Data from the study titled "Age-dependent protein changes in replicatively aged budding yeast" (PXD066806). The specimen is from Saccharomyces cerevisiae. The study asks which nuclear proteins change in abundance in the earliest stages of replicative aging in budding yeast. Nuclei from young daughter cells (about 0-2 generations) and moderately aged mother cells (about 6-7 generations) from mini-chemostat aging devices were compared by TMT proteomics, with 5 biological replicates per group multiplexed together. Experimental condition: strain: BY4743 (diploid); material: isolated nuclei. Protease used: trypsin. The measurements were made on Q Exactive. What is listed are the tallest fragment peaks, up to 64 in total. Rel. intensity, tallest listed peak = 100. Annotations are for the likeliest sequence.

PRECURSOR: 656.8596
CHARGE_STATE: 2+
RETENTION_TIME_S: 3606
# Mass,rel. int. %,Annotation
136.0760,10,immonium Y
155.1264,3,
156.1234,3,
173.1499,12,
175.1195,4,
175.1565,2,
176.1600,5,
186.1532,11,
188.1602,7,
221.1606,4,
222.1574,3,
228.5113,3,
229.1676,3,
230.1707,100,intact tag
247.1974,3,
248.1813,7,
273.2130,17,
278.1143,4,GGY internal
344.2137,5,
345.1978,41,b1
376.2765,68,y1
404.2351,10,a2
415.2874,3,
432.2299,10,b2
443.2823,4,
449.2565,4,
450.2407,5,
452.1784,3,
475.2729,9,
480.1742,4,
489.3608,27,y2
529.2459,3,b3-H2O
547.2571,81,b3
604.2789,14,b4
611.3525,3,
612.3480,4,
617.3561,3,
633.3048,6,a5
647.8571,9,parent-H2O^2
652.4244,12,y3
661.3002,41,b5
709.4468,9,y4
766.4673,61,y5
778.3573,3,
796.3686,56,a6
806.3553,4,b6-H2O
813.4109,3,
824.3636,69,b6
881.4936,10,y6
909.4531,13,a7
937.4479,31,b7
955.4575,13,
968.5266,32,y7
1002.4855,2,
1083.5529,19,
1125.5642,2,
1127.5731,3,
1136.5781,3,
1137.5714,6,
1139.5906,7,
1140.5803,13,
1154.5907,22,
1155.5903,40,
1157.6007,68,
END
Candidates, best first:
* (+229.16)-DSDGGYIK(+229.16) 99%
Molecular formula: C52[13C]8H95N11[15N]2O19
Monoisotopic mass: 1311.7076 Da
Error: -2.3 ppm
Bond coverage: 7 of 7
Source protein: 5'-3' exoribonuclease 1 (XRN1, P22147)
Location: 879-886